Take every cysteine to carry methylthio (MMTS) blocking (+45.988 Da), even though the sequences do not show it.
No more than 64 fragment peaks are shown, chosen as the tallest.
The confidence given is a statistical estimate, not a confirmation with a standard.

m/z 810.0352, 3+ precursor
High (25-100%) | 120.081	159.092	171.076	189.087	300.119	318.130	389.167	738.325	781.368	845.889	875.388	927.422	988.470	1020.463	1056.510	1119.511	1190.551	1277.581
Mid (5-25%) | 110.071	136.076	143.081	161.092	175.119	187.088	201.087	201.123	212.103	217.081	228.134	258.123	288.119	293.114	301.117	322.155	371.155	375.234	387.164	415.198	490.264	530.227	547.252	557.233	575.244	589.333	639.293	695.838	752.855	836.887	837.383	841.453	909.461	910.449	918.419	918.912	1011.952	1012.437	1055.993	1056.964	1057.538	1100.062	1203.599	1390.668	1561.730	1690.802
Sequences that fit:
1. TSEAWYEGNLSAMLHCVDLSR (prob. 0.99)
Modified residues: only the fixed ones
Precursor mass error: +7.4 ppm
Matched intensity: 83%
Cleavages seen: 17 of 20
Taxon: Rattus norvegicus
Measured neutral mass: 2427.084 Da
Order not fixed by the main ion series: T1-S2, Y6-E7, L19-S20
Peaks accounted for: 110.071 -> imm. H | 136.076 -> imm. Y | 159.092 -> imm. W | 161.092 -> a2 | 171.076 -> b2-H2O | 175.119 -> y1 | 189.087 -> b2 | 201.087 -> EA internal | 201.123 -> LS internal | 217.081 -> SE internal | 228.134 -> NL internal | 258.123 -> AW internal | 288.119 -> SEA internal | 293.114 -> YE internal | 300.119 -> b3-H2O | 301.117 -> EGN internal | 318.130 -> b3 | 371.155 -> b4-H2O | 375.234 -> y3 | 387.164 -> EAW internal | 389.167 -> b4 | 490.264 -> y4 | 547.252 -> a5 | 557.233 -> b5-H2O | 575.244 -> b5 | 589.333 -> y5 | 639.293 -> y11²⁺ | 695.838 -> y12²⁺ | 738.325 -> y6 | 752.855 -> y13²⁺ | 781.368 -> y14²⁺ | 836.887 -> b15-H2O²⁺ | 837.383 -> b15-H2O²⁺ isotope | 845.889 -> b15²⁺ | 875.388 -> y7 | 918.419 -> y16-H2O²⁺ | 918.912 -> y16-NH3²⁺ | 927.422 -> y16²⁺ | 988.470 -> y8 | 1011.952 -> y17-NH3²⁺ | 1020.463 -> y17²⁺ | 1055.993 -> y18²⁺ | 1119.511 -> y9 | 1190.551 -> y10 | 1277.581 -> y11 | 1390.668 -> y12 | 1561.730 -> y14

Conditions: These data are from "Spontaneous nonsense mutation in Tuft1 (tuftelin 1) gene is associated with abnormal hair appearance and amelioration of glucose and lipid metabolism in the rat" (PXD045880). The origin of the sample is Rattus norvegicus. Digestion enzyme: trypsin. Fragmentation was carried out by HCD, with Orbitrap Exploris 480 as the instrument.